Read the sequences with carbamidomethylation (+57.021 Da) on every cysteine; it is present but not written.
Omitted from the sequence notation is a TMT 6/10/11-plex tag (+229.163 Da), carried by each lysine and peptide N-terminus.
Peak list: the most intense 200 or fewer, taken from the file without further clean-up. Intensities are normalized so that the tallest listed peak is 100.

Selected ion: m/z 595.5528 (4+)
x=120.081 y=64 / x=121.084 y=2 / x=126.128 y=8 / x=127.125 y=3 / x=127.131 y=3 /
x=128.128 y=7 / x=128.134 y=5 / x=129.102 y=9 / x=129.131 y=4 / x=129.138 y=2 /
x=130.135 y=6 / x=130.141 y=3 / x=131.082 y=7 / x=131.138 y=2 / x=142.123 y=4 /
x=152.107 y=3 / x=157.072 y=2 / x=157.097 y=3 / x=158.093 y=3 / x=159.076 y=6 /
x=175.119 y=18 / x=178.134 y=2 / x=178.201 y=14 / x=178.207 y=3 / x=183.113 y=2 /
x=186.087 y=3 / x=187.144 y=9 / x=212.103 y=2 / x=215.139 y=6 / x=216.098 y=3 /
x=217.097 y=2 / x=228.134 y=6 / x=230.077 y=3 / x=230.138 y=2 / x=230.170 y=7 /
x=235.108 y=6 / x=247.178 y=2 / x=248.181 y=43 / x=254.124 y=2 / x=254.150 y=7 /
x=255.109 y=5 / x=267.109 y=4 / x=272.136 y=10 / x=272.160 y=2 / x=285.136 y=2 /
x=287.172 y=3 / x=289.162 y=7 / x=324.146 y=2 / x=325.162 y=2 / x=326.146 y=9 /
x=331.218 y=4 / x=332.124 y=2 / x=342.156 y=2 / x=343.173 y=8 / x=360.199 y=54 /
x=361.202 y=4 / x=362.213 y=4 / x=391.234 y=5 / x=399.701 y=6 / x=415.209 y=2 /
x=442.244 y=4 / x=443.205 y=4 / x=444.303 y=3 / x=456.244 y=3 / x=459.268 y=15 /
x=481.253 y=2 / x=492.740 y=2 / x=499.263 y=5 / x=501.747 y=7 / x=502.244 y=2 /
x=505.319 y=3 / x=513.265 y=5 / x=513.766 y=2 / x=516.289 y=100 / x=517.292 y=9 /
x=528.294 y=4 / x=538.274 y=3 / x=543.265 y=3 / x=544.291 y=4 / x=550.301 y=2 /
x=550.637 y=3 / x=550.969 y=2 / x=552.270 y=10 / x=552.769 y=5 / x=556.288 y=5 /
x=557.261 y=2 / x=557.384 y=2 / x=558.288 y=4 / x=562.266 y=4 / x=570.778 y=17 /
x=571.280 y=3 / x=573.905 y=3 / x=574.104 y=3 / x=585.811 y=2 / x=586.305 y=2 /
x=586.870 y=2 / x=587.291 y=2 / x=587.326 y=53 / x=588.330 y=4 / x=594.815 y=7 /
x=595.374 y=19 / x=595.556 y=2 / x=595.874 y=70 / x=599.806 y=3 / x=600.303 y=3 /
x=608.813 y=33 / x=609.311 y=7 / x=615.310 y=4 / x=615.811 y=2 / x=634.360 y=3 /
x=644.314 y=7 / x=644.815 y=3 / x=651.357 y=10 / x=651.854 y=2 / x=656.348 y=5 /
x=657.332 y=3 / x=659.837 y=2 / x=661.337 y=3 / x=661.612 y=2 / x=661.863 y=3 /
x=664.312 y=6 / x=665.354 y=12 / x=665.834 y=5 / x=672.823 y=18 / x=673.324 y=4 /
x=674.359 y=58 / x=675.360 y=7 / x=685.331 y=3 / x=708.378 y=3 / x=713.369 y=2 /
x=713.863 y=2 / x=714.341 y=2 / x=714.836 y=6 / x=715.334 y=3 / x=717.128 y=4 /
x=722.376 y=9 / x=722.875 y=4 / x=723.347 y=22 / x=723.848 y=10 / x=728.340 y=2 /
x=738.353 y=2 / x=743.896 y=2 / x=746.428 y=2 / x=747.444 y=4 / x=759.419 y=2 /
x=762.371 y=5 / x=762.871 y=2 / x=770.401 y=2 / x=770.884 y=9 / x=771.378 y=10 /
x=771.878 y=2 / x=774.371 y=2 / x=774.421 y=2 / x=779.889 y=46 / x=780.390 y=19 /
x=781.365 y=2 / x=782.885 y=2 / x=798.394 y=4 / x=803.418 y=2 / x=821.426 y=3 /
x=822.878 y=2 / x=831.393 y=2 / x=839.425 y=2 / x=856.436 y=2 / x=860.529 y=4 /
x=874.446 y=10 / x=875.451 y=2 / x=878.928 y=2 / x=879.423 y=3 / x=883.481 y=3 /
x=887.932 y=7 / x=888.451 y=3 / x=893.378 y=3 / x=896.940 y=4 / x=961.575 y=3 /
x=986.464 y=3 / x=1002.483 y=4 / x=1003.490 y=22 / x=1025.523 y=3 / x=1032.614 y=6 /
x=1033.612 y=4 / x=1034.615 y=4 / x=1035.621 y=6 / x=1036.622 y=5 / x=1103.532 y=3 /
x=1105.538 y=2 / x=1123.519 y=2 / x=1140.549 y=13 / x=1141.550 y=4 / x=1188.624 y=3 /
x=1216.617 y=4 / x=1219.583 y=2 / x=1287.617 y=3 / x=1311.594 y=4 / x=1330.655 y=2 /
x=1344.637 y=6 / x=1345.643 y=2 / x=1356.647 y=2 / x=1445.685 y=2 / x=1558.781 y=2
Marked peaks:
175.12: y(1)
289.16: y(2)
360.20: y(3)
459.27: y(4)
230.14: y(4)++
516.29: y(5)
587.33: y(6)
674.36: y(7)
821.43: y(8)
444.30: b(2)
1216.62: b(9)
608.81: b(9)++
665.35: b(10)++
722.38: b(11)++
1558.78: b(12)
779.89: b(12)++
896.94: b(14)++
158.09: y(1)-NH3
272.14: y(2)-NH3
343.17: y(3)-NH3
442.24: y(4)-NH3
499.26: y(5)-NH3
656.35: y(7)-H2O
657.33: y(7)-NH3
803.42: y(8)-H2O
599.81: b(9)-H2O++
713.37: b(11)-H2O++
770.88: b(12)-H2O++
771.38: b(12)-NH3++
887.93: b(14)-H2O++
1188.62: a(9)
595.56: parent++++
129.10: int GV-CO
131.08: int TG-CO
157.10: int GV
159.08: int TG
186.09: int AN
216.10: int SAG
217.10: int FS-H2O
228.13: int NI
230.08: int ND
235.11: int FS
267.11: int HE
285.14: int FH
342.16: int GFH
443.21: int TGFH
120.08: immonium F
230.17: intact tag
126.13: reporter
127.13: reporter
127.13: reporter
128.13: reporter
128.13: reporter
129.13: reporter
129.14: reporter
130.14: reporter
130.14: reporter
131.14: reporter
121.08: immonium F 13C
361.20: y(3) 13C
517.29: y(5) 13C
588.33: y(6) 13C
600.30: b(9)-H2O++ 13C
609.31: b(9)++ 13C
675.36: y(7) 13C
722.88: b(11)++ 13C
771.88: b(12)-NH3++ 13C
780.39: b(12)++ 13C
Proposed sequence: LTGFHETSNINDFSAGVANR [very strong, 99%]
PTMs: only the fixed ones | Calculated monoisotopic mass: 2378.1818 Da | Protein: Glutamine synthetase (Glul, P15105) | Residues: 300-319 | Organism: Mus musculus

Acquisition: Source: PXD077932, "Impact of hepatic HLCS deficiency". Sample species: Mus musculus. Conditions of this sample: run type: fraction series; material: liver; genotype: Hlcs floxed; time: 24 h fasted; tmt mix: eGFP-injected control and iCre-injected Hlcs liver knockout; fraction: 5. Protein cleavage by trypsin. Which instrument and fragmentation? Orbitrap Fusion Lumos and HCD.